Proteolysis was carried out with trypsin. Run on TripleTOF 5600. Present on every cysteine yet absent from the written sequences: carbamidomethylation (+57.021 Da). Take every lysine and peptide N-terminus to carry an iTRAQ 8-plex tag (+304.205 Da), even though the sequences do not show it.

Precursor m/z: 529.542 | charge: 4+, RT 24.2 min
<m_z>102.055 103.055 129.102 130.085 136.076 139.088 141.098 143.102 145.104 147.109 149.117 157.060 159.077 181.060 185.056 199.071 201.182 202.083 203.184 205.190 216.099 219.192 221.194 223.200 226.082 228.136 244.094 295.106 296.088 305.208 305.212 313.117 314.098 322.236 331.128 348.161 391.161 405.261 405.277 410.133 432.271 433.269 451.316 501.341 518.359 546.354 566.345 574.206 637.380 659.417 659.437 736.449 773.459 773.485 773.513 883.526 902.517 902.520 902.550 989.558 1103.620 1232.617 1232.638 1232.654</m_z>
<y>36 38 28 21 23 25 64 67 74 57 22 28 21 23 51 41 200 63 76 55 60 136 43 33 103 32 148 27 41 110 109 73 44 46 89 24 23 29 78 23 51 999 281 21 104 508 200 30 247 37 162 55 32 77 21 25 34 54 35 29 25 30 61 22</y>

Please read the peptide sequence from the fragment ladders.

Taking the precursor at m/z 529.542 with its charge of 4+, we get a neutral mass of 2114.139 Da.

y ladder as read from the C-terminus, with water plus a proton (19.018) as the base:
y1 451.316: +432.298 = K(+304.21)
y2 566.345: +115.029 = D
y3 637.380: +71.035 = A
y4 736.449: +99.069 = V
y5 883.526: +147.077 = F
Between the last y ion and the whole peptide (MH+): 1231.62 = an unassigned stretch

b series, N-terminal end first, starting from the mass of a proton (1.007):
b1 433.269: +432.262 = Q with the terminal +304.21
b2 546.354: +113.085 = L/I
b3 659.437: +113.083 = L/I
b4 773.485: +114.048 = N
b5 902.520: +129.035 = E
b6 989.558: +87.038 = S
b8 1232.638: +243.080 = perhaps D + Q, or E + N (order unknown)

Partial sequence: QLLNES{243.080}FVADK. Leu and Ile weigh the same, so both are written L.

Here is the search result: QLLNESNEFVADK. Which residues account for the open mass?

NE accounts for the 243.080 gap (calc. 243.086).
Total: 2114.147 Da calculated, 2114.139 Da from the precursor.

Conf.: firm, 99%
Assignments: 102.055 (imm E); 202.083 (internal SN); 216.099 (internal NE-CO); 226.082 (internal NE-H2O); 228.136 (internal LN); 244.094 (internal NE); 305.212 (tag ion); 391.161 (internal NEF); 405.277 (a1); 433.269 (b1); 451.316 (y1); 518.359 (a2); 546.354 (b2); 566.345 (y2); 637.380 (y3); 659.437 (b3); 736.449 (y4); 773.485 (b4); 883.526 (y5); 902.520 (b5); 989.558 (b6); 1232.638 (b8)